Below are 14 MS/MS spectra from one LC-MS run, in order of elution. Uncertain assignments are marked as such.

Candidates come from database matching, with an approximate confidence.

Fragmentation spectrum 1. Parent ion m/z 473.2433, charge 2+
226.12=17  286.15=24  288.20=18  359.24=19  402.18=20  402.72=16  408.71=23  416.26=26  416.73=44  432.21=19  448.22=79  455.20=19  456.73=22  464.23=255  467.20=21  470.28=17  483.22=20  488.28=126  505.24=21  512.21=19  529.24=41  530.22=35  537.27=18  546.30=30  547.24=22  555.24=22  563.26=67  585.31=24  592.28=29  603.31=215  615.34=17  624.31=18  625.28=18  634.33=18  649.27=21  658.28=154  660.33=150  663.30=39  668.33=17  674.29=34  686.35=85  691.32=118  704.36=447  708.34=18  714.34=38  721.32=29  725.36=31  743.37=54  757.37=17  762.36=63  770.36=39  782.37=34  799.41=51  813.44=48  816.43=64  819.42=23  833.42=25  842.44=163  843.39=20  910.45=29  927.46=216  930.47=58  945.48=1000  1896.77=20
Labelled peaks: none
Suggested sequence: unassigned
Neutral mass: 944.472 Da

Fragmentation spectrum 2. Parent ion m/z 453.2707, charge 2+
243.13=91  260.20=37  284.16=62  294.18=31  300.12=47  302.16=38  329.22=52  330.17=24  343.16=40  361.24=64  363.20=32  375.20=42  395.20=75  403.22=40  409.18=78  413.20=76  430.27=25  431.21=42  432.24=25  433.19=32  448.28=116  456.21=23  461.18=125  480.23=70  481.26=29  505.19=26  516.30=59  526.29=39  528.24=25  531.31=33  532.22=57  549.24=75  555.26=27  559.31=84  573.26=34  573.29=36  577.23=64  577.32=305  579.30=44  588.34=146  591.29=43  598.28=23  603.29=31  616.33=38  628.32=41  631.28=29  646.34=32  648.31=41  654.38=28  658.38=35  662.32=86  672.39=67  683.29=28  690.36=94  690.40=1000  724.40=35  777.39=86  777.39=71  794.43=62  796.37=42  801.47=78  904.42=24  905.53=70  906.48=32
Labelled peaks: 243.13 = LE internal, 260.20 = y2, 329.22 = b3, 330.17 = LES internal, 361.24 = y3, 430.27 = y4-H2O, 431.21 = LEST internal, 448.28 = y4, 559.31 = y5-H2O, 577.32 = y5, 628.32 = b6-H2O, 646.34 = b6, 672.39 = y6-H2O, 690.40 = y6, 801.47 = y7-NH3, 905.53 = parent
Suggested sequence: SKLESTLK (prob. 90%)
Elemental formula: C39H72N10O14; Neutral mass: 904.527 Da

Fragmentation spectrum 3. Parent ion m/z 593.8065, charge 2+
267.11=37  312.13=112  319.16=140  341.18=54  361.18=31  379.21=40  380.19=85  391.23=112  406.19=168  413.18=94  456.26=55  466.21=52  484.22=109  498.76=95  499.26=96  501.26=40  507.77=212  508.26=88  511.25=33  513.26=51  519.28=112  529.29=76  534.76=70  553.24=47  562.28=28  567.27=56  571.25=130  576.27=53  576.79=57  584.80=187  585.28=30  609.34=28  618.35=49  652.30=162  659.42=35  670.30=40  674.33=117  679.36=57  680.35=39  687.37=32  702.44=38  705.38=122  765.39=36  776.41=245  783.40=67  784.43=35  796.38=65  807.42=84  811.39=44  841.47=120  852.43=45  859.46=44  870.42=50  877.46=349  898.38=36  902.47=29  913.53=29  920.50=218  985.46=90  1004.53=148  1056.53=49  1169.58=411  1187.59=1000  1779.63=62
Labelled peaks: 319.16 = y3, 380.19 = y8-NH3 2+, 406.19 = y4, 498.76 = y10-H2O 2+, 499.26 = y10-H2O 2+ isotope, 501.26 = y5-H2O, 507.77 = y10 2+, 519.28 = y5, 584.80 = parent-H2O 2+, 618.35 = y6, 687.37 = y7-H2O, 705.38 = y7, 776.41 = y8, 859.46 = y9-H2O, 877.46 = y9
Suggested sequence: TAHTASVLSDGK (prob. 99%)
Elemental formula: C49H83N15O19; Neutral mass: 1185.598 Da

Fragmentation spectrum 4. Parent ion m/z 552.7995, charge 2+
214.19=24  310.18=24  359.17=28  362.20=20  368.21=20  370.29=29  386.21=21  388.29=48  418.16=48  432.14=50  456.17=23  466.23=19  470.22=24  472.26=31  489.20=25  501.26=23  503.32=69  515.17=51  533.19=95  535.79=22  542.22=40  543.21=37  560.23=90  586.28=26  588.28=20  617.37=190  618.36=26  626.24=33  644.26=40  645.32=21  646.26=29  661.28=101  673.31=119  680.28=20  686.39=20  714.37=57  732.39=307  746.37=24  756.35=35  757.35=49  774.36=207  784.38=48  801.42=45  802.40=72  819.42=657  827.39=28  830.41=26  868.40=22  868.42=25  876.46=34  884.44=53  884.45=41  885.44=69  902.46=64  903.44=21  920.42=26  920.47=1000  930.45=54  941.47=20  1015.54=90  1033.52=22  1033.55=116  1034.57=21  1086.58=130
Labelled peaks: 388.29 = y3, 418.16 = TSDN internal, 432.14 = SDND internal, 470.22 = b5-H2O, 503.32 = y4, 617.37 = y5, 714.37 = y6-H2O, 732.39 = y6, 801.42 = y7-H2O, 802.40 = y7-NH3, 819.42 = y7, 827.39 = b8-H2O, 902.46 = y8-H2O, 903.44 = y8-NH3, 920.47 = y8, 941.47 = b9-NH3, 1015.54 = y9-H2O, 1033.55 = y9
Suggested sequence: ALTSDNDKLK (prob. 99%)
Elemental formula: C46H81N13O18; Neutral mass: 1103.584 Da

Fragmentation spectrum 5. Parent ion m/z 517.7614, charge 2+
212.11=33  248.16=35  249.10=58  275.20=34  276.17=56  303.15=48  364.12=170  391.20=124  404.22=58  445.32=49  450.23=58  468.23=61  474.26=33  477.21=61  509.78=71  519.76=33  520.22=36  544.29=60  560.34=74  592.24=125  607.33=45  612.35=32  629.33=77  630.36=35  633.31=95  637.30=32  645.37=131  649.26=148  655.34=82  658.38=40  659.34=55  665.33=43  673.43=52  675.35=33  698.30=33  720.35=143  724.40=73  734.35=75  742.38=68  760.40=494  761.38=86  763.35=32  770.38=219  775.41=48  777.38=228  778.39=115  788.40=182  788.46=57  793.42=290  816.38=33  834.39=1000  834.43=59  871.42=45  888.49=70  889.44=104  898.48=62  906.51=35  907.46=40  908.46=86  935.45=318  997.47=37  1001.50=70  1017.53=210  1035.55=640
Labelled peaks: 391.20 = y3, 468.23 = y9 2+, 633.31 = y5, 720.35 = y6, 777.38 = y7, 816.38 = y8-H2O, 834.39 = y8, 935.45 = y9
Suggested sequence: VTGGSLEESR (prob. 95%)
Elemental formula: C41H71N13O18; Neutral mass: 1033.508 Da

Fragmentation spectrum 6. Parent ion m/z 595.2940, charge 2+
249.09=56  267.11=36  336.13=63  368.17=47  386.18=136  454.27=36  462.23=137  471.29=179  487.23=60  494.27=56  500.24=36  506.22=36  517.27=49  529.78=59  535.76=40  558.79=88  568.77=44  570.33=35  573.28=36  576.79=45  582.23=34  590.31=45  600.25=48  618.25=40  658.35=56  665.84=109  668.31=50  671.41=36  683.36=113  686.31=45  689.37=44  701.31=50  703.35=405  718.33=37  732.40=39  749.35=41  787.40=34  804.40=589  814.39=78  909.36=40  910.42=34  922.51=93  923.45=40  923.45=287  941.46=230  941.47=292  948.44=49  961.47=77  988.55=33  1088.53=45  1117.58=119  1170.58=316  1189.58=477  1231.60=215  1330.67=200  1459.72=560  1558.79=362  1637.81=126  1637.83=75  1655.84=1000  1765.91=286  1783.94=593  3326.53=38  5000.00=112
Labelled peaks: 368.17 = b3-H2O, 386.18 = b3, 462.23 = y7-H2O 2+, 487.23 = b4, 500.24 = y4-NH3, 517.27 = y4, 535.76 = y8-H2O 2+, 703.35 = y5, 804.40 = y6, 923.45 = y7-H2O, 941.46 = y7, 1088.53 = y8, 1189.58 = parent
Suggested sequence: TFHTWQVDR (prob. 95%)
Elemental formula: C54H76N16O15; Neutral mass: 1188.573 Da

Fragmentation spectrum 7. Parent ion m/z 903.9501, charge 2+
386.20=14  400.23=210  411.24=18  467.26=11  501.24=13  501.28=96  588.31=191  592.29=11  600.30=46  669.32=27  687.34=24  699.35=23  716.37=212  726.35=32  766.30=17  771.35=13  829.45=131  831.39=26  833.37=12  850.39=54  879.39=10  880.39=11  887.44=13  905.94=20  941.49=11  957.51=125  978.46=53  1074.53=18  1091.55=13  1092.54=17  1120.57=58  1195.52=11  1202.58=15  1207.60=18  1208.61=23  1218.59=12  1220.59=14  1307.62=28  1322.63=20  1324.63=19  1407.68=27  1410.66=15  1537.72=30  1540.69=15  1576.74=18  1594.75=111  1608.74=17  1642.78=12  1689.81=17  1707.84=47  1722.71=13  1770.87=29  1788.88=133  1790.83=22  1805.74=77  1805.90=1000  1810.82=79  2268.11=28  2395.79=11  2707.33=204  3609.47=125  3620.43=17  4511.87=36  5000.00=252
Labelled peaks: 400.23 = y3, 467.26 = b5-H2O, 600.30 = b6, 1207.60 = y10, 1208.61 = y10 isotope, 1322.63 = y11, 1407.68 = b13, 1537.72 = y13, 1576.74 = y14-H2O, 1594.75 = y14, 1689.81 = y15-H2O, 1707.84 = y15
Suggested sequence: VLGSQDTYQLQSSPQR (prob. 90%)
Elemental formula: C76H123N23O28; Neutral mass: 1805.886 Da

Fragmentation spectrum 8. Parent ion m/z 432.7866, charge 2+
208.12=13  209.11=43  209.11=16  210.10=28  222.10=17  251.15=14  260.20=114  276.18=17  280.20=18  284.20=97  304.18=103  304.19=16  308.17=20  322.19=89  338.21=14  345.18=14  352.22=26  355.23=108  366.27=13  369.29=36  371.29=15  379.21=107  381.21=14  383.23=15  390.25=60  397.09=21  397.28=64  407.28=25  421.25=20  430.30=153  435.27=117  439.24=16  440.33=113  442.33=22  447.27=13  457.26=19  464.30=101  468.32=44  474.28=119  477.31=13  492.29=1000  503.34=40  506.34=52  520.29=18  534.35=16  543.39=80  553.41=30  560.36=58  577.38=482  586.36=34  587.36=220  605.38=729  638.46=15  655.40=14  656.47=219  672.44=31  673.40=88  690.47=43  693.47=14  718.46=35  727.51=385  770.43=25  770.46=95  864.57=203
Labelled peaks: 209.11 = b2, 260.20 = y2, 304.18 = b3-H2O, 322.19 = b3, 355.23 = ALLG internal, 397.28 = LLGL internal, 407.28 = a4, 430.30 = y4, 435.27 = b4, 474.28 = b5-H2O, 492.29 = b5, 543.39 = y5, 577.38 = a6, 587.36 = b6-H2O, 605.38 = b6, 656.47 = y6, 690.47 = a7, 718.46 = b7, 727.51 = y7, 864.57 = parent
Suggested sequence: HALLGLIK (prob. 98%)
Elemental formula: C41H73N11O9; Neutral mass: 863.559 Da

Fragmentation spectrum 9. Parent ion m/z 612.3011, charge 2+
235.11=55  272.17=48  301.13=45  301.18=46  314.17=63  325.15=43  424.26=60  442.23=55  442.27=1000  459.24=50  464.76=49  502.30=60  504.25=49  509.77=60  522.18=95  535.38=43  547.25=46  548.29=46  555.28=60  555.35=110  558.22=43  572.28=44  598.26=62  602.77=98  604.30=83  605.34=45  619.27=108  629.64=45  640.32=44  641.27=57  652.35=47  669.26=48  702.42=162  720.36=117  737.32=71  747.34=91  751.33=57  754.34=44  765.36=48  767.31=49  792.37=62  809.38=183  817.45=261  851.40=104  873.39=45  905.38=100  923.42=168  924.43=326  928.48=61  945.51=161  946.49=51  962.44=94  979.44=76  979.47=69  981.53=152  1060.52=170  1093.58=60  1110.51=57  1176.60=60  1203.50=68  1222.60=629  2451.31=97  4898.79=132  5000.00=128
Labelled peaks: 424.26 = y4-H2O, 442.27 = y4, 522.18 = b4, 555.35 = y5, 669.26 = b5, 702.42 = y6, 817.45 = y7, 928.48 = y8-NH3, 945.51 = y8, 1060.52 = y9
Suggested sequence: YDQDFLPPTK (prob. 99%)
Elemental formula: C57H82N12O18; Neutral mass: 1222.588 Da

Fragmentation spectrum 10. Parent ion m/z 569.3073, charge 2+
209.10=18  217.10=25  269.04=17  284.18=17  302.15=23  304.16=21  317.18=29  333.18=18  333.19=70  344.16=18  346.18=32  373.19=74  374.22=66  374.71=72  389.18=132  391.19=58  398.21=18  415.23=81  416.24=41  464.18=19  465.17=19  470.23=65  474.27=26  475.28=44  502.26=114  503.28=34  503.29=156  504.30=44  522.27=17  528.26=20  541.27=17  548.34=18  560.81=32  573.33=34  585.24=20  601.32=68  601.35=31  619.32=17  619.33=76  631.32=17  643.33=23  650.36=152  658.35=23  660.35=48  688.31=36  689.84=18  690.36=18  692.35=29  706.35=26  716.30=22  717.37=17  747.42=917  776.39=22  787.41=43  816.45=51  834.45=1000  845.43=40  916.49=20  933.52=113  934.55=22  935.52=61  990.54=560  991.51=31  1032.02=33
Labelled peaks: 317.18 = y5-NH3 2+, 333.19 = y2, 373.19 = b4-H2O, 374.22 = y6 2+, 389.18 = SPFG internal, 391.19 = b4, 415.23 = PFGI internal, 470.23 = b5-H2O, 503.29 = y4, 601.32 = PFGIW internal, 650.36 = y5, 692.35 = b7, 747.42 = y6, 787.41 = b8-H2O, 816.45 = y7-H2O, 834.45 = y7, 916.49 = y8-NH3, 933.52 = y8, 990.54 = y9, 991.51 = b9
Suggested sequence: FGVSPFGIWK (prob. 99%)
Elemental formula: C58H80N12O12; Neutral mass: 1136.600 Da

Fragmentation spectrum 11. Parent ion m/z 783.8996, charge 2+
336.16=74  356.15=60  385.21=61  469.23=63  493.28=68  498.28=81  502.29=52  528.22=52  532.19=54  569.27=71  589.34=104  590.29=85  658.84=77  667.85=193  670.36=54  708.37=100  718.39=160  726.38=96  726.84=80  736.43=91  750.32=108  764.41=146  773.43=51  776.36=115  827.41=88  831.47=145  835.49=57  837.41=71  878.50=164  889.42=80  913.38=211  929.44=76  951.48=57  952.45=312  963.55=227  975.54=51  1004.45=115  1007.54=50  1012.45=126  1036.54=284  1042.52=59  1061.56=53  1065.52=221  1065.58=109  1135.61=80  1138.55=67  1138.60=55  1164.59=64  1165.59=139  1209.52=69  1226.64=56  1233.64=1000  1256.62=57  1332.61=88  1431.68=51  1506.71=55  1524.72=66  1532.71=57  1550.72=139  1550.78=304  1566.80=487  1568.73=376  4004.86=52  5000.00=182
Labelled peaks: 726.38 = y14 2+, 736.43 = y6, 835.49 = y7, 963.55 = y9
Suggested sequence: DSASGWGAVVYVVEK (prob. 75%) or SSTIILDEFDSIAR (prob. 10%)
Neutral mass: 1565.785 Da
Further peaks fit a co-eluting peptide: SFTPEEISSMVLTK [z=2] - 336.16 = b3, 878.50 = y8, 1007.54 = y9, 1233.64 = y11

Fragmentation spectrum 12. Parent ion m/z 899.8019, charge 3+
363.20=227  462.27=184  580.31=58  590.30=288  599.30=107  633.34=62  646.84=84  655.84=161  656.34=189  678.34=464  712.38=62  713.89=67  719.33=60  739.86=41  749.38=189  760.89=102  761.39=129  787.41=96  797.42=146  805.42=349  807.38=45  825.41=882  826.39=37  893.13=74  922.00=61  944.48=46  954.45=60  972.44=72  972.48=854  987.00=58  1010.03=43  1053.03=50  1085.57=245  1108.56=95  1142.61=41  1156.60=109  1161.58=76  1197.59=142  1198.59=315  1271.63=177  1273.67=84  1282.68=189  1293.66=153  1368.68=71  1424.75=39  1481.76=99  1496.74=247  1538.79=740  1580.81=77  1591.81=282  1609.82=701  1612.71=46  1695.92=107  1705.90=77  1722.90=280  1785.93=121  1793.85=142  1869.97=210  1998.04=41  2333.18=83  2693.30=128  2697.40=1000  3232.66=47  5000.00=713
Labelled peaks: 580.31 = b5, 633.34 = b6-H2O, 656.34 = b12 2+, 1156.60 = y10-H2O, 1273.67 = y11, 1293.66 = b12-H2O, 1424.75 = b13, 1580.81 = y14-H2O, 2697.40 = parent
Suggested sequence: TDLIHAFLSTPDLVHNVLSGTQYR (prob. 45%)
Neutral mass: 2696.384 Da

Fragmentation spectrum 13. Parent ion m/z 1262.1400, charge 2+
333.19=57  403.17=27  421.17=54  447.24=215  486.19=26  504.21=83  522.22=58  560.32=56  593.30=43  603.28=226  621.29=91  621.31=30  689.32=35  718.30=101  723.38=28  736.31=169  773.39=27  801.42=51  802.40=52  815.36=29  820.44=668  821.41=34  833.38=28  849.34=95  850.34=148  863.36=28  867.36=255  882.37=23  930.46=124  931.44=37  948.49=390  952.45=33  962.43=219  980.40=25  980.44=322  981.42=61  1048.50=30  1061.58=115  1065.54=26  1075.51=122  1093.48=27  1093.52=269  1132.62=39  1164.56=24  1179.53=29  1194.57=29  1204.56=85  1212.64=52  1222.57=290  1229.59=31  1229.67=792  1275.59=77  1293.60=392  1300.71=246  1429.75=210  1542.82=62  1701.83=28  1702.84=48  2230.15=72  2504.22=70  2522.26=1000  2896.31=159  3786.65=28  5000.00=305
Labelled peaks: 333.19 = y2, 403.17 = b3-H2O, 421.17 = b3, 447.24 = y3, 504.21 = b4-H2O, 522.22 = b4, 560.32 = y4, 593.30 = a5, 603.28 = b5-H2O, 621.29 = b5, 718.30 = b6-H2O, 723.38 = y5, 736.31 = b6, 820.44 = y6, 849.34 = b7-H2O, 850.34 = b7-H2O isotope, 867.36 = b7, 948.49 = y7, 952.45 = a8, 962.43 = b8-H2O, 980.44 = b8, 1061.58 = y8, 1075.51 = b9-H2O, 1093.52 = b9, 1132.62 = y9, 1194.57 = a10, 1204.56 = b10-H2O, 1212.64 = y10-NH3, 1222.57 = b10, 1229.67 = y10, 1275.59 = b11-H2O, 1293.60 = b11, 1300.71 = y11, 1429.75 = y12, 1542.82 = y13, 1702.84 = b15, 2230.15 = y19, 2522.26 = parent
Suggested sequence: EYQTVDMLLEAPAIQPYLNWK with an M+1 precursor (prob. 90%)
Elemental formula: C117H176N26O34S; Neutral mass: 2522.265 Da (M+1 peak)

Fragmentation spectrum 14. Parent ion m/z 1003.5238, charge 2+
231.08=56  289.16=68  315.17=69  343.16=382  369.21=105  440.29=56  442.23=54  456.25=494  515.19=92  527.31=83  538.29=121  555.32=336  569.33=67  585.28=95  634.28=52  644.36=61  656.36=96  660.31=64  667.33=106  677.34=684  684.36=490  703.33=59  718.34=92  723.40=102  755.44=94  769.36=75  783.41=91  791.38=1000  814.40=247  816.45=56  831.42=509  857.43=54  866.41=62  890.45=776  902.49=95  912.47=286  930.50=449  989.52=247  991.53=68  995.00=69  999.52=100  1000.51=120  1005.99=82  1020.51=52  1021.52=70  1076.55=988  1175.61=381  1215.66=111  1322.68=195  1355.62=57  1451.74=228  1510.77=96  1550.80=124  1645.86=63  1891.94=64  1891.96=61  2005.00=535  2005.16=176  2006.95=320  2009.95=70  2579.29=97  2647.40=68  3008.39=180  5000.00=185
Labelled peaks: 289.16 = y2, 315.17 = a3, 343.16 = b3, 440.29 = NLLV internal, 456.25 = b4, 538.29 = b5-NH3, 555.32 = b5, 656.36 = a6, 667.33 = b6-NH3, 684.36 = b6, 814.40 = b7-NH3, 831.42 = b7, 930.50 = b8, 999.52 = b9-H2O, 1000.51 = b9-NH3, 1215.66 = b11
Suggested sequence: DNLLVEFVSVVNPKYNR (prob. 75%)
Neutral mass: 2005.033 Da

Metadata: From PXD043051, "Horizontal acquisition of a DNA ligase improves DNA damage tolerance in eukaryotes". Sample from Adineta vaga. The digesting enzyme was trypsin. These spectra were measured on timsTOF Pro.